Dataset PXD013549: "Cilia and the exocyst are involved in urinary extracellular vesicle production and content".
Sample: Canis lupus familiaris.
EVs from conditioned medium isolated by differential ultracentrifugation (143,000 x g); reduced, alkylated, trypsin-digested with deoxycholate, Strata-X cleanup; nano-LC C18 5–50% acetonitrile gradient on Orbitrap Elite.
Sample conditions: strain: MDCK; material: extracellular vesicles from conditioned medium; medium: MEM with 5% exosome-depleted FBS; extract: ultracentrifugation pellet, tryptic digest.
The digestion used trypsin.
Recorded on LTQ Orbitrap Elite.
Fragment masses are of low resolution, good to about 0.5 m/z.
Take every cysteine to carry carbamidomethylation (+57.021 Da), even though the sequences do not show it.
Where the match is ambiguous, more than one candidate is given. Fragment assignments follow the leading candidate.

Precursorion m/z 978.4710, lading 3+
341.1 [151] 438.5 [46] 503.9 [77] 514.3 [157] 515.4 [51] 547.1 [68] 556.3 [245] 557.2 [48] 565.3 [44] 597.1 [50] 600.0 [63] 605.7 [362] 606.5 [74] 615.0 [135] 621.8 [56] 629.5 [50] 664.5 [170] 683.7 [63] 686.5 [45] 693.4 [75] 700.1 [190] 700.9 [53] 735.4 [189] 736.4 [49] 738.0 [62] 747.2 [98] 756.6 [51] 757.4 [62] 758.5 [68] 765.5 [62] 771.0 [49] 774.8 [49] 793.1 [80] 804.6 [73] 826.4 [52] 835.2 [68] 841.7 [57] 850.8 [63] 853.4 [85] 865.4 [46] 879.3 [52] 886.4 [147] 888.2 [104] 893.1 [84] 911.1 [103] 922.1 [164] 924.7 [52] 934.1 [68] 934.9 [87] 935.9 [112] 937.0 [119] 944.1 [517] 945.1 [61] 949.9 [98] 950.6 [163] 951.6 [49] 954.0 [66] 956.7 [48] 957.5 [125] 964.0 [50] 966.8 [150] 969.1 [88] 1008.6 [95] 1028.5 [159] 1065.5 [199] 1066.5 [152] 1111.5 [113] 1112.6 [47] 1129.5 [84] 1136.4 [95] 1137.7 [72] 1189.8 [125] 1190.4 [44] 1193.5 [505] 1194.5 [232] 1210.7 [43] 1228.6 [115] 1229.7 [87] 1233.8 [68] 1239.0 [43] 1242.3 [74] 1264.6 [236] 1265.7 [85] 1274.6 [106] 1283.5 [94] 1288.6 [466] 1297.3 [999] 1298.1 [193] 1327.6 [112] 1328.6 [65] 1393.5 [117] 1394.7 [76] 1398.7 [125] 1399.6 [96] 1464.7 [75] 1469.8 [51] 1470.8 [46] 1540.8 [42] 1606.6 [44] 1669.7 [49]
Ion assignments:
341.1 → y3
556.3 → y5
693.4 → y6
1008.6 → y9
1065.5 → y10
1136.4 → y11
1193.5 → y12
1264.6 → y13
1464.7 → y15
853.4 → y18(2+)
757.4 → b7
886.4 → b8
957.5 → b9
1028.5 → b10
1129.5 → b11
565.3 → b11(2+)
1228.6 → b12
615.0 → b12(2+)
1327.6 → b13
664.5 → b13(2+)
1398.7 → b14
700.1 → b14(2+)
1469.8 → b15
735.4 → b15(2+)
1540.8 → b16
771.0 → b16(2+)
1669.7 → b17
934.9 → b20(2+)
1189.8 → b25(2+)
1297.3 → b27(2+)
1111.5 → b11-H2O
1210.7 → b12-H2O
605.7 → b12-H2O(2+)
826.4 → b17-H2O(2+)
557.2 → y5 iso1
1066.5 → y10 iso1
1112.6 → b11-H2O iso1
1194.5 → y12 iso1
1229.7 → b12 iso1
1265.7 → y13 iso1
1328.6 → b13 iso1
1399.6 → b14 iso1
1470.8 → b15 iso1
Top hit: [Acetyl]-SAEREAAEAATVVAAAEAGAGEDAHSQPPK
Estimated confidence: 0.99
PTMs: acetylation on the N-terminus
Theoretical neutral mass: 2932.3799 Da
Precursor error: +3.8 ppm
Bonds covered: 18 of 29
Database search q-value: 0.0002
Organism: Canis lupus
Neutral mass: 2932.391 Da
Residues whose order the peaks leave open: S1-A7, E22-A24, S26-Q27, P28-K30